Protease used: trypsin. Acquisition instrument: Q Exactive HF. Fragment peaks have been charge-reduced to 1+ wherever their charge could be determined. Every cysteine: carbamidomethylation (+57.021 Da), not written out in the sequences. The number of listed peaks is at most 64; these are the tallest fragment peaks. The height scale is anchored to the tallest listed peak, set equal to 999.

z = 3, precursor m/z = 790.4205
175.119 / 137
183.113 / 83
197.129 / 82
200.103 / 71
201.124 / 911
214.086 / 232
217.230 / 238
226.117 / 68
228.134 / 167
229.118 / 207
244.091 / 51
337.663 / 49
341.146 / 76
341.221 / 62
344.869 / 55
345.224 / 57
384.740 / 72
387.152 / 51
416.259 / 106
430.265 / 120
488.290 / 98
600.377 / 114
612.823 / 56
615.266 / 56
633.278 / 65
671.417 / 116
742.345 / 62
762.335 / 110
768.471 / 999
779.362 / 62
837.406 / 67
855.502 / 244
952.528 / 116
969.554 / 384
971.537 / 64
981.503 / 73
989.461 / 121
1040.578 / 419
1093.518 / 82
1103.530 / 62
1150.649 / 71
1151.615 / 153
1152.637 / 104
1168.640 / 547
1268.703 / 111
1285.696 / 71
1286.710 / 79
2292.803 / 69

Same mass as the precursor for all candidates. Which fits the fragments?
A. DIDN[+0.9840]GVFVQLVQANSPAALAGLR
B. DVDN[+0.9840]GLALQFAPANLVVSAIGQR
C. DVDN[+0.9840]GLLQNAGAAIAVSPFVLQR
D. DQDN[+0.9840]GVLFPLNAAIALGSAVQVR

Candidate A.

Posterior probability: 95%
Fragment annotation:
m/z 768.471: y8
m/z 201.124: a2
m/z 1168.640: y12
m/z 1040.578: y11
m/z 969.554: y10
m/z 855.502: y9
m/z 229.118: b2
m/z 228.134: internal VQ
m/z 1151.615: y12-NH3
m/z 175.119: y1
m/z 989.461: b9
m/z 952.528: y10-NH3
m/z 671.417: y7
m/z 600.377: y6
m/z 762.335: b7
m/z 416.259: y4
m/z 488.290: internal FVQL
m/z 384.740: y8^2+
m/z 200.103: internal QA
m/z 1150.649: y12-H2O
m/z 345.224: y3
m/z 615.266: b6
m/z 387.152: internal DN[+0.9840]GV